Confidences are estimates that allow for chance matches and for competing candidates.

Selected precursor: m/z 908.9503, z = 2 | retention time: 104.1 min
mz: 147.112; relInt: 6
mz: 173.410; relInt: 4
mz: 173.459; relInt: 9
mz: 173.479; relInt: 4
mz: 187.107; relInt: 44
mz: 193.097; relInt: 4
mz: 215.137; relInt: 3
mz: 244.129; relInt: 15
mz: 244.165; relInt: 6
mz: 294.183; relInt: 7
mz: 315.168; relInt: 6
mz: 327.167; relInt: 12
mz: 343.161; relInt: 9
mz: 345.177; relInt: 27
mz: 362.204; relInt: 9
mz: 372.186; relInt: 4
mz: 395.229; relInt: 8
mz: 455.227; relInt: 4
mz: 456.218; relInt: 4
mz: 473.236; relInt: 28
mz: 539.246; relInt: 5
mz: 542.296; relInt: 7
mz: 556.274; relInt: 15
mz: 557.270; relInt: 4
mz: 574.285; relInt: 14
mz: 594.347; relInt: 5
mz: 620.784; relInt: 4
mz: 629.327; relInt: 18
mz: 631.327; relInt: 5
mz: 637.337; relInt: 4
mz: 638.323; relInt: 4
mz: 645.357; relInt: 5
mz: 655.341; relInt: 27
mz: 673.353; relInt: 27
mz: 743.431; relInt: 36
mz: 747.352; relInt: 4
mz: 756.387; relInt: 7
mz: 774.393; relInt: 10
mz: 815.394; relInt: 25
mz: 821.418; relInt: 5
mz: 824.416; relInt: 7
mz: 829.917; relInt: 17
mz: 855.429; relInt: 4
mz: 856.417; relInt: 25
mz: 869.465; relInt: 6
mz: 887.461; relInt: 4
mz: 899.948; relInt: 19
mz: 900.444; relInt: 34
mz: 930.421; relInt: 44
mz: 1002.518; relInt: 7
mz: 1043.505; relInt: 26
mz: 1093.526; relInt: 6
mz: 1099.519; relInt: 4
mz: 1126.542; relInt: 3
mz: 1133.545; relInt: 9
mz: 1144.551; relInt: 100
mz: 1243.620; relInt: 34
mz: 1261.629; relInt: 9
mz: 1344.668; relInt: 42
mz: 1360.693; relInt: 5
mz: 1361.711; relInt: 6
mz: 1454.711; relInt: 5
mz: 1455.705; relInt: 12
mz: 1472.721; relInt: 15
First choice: TGK[Carboxymethyl]QTVTIDGESFTFK, 75%
Assigned peaks: y1 at 147.112; internal-TI at 215.137; internal-GK[Carboxymethyl] at 244.129; y2 at 294.183; internal-K[Carboxymethyl]Q at 315.168; b3-18 at 327.167; b3 at 345.177; internal-GK[Carboxymethyl]Q at 372.186; y3 at 395.229; b4-18 at 455.227; b4 at 473.236; y4 at 542.296; b5-18 at 556.274; b5 at 574.285; y5 at 629.327; a6 at 645.357; b6-18 at 655.341; b6 at 673.353; b7-18 at 756.387; b7 at 774.393; y7 at 815.394; y14^2 at 829.917; b8-18 at 869.465; prec-18^2 at 899.948; prec-17^2 at 900.444; y8 at 930.421; b9 at 1002.518; y9 at 1043.505; y10-18 at 1126.542; y10 at 1144.551; y11 at 1243.620; y12 at 1344.668; y13-18 at 1454.711; y13-17 at 1455.705; y13 at 1472.721

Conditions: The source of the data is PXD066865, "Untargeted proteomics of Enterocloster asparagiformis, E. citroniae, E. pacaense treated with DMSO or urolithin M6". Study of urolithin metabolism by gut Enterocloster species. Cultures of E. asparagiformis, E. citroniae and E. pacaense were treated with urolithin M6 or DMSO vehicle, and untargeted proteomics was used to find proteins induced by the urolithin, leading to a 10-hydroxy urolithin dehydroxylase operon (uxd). Conditions of this sample: material: cell lysate; treatment: vehicle (DMSO); time: 4 h. Digest: trypsin. Spectra were acquired on Orbitrap Fusion.